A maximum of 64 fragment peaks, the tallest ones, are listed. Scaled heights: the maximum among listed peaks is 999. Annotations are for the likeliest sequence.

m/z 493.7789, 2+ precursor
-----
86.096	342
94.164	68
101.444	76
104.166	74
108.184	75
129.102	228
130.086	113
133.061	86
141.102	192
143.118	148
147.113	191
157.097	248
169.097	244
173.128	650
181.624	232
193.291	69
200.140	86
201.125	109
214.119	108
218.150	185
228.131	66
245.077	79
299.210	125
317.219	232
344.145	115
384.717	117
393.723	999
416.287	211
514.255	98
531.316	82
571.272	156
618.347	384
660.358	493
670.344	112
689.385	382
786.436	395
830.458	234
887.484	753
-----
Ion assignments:
147.113 → y1 +K
218.150 → y2 +A
317.219 → y3 +V
416.287 → y4 +V
660.358 → y6 +DE
830.458 → y8 +GI
887.484 → y9 +G
157.097 → b2 +VG
214.119 → b3 +G
571.272 → b6 +IDE
670.344 → b7 +V
130.086 → y1-NH3
200.140 → y2-H2O
201.125 → y2-NH3
299.210 → y3-H2O
129.102 → a2
245.077 → DE internal
344.145 → DEV internal
86.096 → immonium L/I
Potential peptides:
- VGGIDEVVAK, probability 99%
Modifications: none
Elemental formula: C43H75N11O15
Calculated mass: 985.5444 Da
Precursor error: -1.2 ppm
Matched intensity: 48%
Backbone bonds with an ion: 8 of 9
Precursor neutral mass: 985.543 Da
Termini: one end was not made by the enzyme
Order not shown by the fragments: D5-E6

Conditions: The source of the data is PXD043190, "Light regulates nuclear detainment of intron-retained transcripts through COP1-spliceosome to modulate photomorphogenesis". Organism of origin: Arabidopsis thaliana. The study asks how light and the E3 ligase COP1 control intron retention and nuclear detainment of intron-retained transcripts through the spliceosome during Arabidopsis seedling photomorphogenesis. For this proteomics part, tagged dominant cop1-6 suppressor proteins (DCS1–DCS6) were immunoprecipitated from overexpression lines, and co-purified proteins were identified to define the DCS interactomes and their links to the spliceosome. Sample details: genotype: DCS2 overexpression (YFP tag); treatment: immunoprecipitation bait DCS2 (YFP tag). Protease: trypsin. The fragmentation method was HCD, and the measurements were made on Orbitrap Fusion.